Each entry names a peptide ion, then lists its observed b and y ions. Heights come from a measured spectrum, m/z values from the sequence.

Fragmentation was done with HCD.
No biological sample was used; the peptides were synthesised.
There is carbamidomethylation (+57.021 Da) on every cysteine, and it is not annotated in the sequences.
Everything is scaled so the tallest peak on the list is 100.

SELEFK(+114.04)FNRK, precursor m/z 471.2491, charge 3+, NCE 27
147.113 1 y1
217.082 26 b2
303.214 1 y2
330.166 2 b3
403.735 3 y5²⁺
417.257 3 y3
477.269 25 y6²⁺
541.791 26 y7²⁺
564.325 8 y4
598.333 100 y8²⁺
662.854 8 y9²⁺
806.463 3 y5
953.532 3 y6

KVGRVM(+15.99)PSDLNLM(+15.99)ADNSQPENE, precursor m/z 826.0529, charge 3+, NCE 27
148.060 13 y1
262.103 43 y2
391.146 7 y3
488.199 100 y4
493.758 3 b9²⁺
607.322 7 b11²⁺
663.864 10 b12²⁺
687.397 7 b6
737.381 7 b13²⁺
772.900 3 b14²⁺
830.413 3 b15²⁺
887.435 7 b16²⁺
930.951 13 b17²⁺
994.980 40 b18²⁺
1108.028 7 b20²⁺
1174.528 7 y21²⁺

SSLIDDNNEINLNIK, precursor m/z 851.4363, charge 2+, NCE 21
147.113 17 y1
175.071 3 b2
260.197 15 y2
288.155 47 b3
374.240 37 y3
401.239 31 b4
487.324 17 y4
516.266 12 b5
601.367 50 y5
631.293 5 b6
651.320 2 y11²⁺
707.862 32 y12²⁺
714.451 20 y6
745.336 4 b7
764.404 26 y13²⁺
807.920 2 y14²⁺
859.379 4 b8
957.536 15 y8
988.422 10 b9
1071.579 17 y9
1101.506 10 b10
1186.606 28 y10
1215.549 5 b11
1301.633 100 y11
1328.633 10 b12
1414.717 17 y12
1442.676 5 b13
1555.760 6 b14

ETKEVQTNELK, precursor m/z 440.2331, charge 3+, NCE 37
147.113 82 y1
260.197 100 y2
359.193 13 b3
389.239 18 y3
488.235 11 b4
503.282 49 y4
587.304 13 b5
604.330 82 y5
715.362 56 b6
732.389 4 y6
960.500 4 y8